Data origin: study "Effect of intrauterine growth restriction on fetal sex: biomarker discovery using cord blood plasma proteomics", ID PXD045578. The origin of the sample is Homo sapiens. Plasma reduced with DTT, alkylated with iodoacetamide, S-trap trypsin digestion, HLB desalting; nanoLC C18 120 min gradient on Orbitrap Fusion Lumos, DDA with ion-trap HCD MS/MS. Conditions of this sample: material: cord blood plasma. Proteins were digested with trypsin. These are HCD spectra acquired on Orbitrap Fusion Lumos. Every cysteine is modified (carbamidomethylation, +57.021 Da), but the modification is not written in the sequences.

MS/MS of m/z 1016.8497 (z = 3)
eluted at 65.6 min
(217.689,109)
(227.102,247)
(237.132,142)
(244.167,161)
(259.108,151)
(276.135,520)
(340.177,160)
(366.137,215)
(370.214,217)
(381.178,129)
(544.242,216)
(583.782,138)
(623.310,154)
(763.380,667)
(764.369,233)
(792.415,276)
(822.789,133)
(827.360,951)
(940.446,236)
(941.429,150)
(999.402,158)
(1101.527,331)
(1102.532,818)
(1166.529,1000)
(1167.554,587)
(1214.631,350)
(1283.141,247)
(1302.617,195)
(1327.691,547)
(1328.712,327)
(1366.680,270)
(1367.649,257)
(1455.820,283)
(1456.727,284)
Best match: FQVDNNNRLLLQQVSLPELPGEYSM[Oxidation]K
Probability: 0.90
Modifications: oxidation on M25
Chemical formula: C134H214N36O43S
Bond coverage: 11 of 25
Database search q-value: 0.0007
Precursor neutral mass: 3047.527 Da
Residues the ladder does not order: F1-Q2, V3-L9, S15-L16, P17-E18, P20-E22, S24-K26
Marked peaks: int. PE = 227.102 | b2-NH3 = 259.108 | b2 = 276.135 | y3 = 381.178 | y4 = 544.242 | y10^2 = 583.782 | b13^2 = 792.415 | y7 = 827.360 | y8 = 940.446 | b9 = 1101.527 | y10 = 1166.529 | b10 = 1214.631 | b11 = 1327.691 | y12 = 1366.680